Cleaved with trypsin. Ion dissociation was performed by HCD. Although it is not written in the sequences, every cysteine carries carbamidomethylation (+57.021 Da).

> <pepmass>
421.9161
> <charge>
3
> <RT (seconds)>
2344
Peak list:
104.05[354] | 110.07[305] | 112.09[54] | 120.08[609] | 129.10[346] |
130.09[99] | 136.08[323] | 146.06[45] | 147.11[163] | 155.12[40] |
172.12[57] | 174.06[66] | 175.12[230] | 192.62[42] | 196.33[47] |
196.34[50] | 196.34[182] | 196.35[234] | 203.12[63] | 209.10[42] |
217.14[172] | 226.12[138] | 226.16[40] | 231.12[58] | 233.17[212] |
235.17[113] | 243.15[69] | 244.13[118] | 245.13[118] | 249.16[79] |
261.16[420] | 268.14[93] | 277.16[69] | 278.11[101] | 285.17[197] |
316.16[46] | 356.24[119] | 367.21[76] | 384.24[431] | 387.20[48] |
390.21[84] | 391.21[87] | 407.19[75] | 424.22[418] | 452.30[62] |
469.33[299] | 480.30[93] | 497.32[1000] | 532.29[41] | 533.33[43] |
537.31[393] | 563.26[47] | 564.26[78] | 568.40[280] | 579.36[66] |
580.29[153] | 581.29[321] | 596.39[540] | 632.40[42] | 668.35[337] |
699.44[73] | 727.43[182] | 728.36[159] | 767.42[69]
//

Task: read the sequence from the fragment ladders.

The neutral mass is 1262.726 Da for the 3+ precursor at m/z 421.9161.

y ladder from the C-terminus, baseline water + proton = 19.018:
y1 147.11: +128.09 = K
y2 261.16: +114.05 = N
y3 424.22: +163.06 = Y
y4 537.31: +113.09 = L/I
y5 668.35: +131.04 = M
y6 767.42: +99.07 = V
Mass difference, last y ion to MH+: 496.31 = a gap (residues unknown)

b series from the N-terminal end, starting value H+ (1.007):
b2 285.17: +284.16 = a mass that would fit Q + R
b3 384.24: +99.07 = V
b4 497.32: +113.08 = L/I
b5 596.39: +99.07 = V
b6 727.43: +131.04 = M

These steps get as far as [284.16 Da]VLVMLYNK, leaving the gaps open. L is written for L/I.

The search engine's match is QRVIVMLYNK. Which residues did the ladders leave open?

284.16 = QR (calculated 284.160)
Its calculated mass is 1262.717 Da, and the precursor gives 1262.726.

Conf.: confident, 99%
What each peak is:
104.05	imm. M
112.09	imm. R-NH3
129.10	y1-H2O
130.09	y1-NH3
136.08	imm. Y
147.11	y1
192.62	b3(2+)
203.12	VM-CO internal
217.14	ML-CO internal
231.12	VM internal
243.15	y2-H2O
244.13	y2-NH3
245.13	ML internal
249.16	LY-CO internal
261.16	y2
268.14	b2-NH3
277.16	LY internal
278.11	YN internal
285.17	b2
356.24	a3
367.21	b3-NH3
384.24	b3
407.19	y3-NH3
424.22	y3
469.33	a4
480.30	b4-NH3
497.32	b4
537.31	y4
568.40	a5
579.36	b5-NH3
596.39	b5
668.35	y5
699.44	a6
727.43	b6
767.42	y6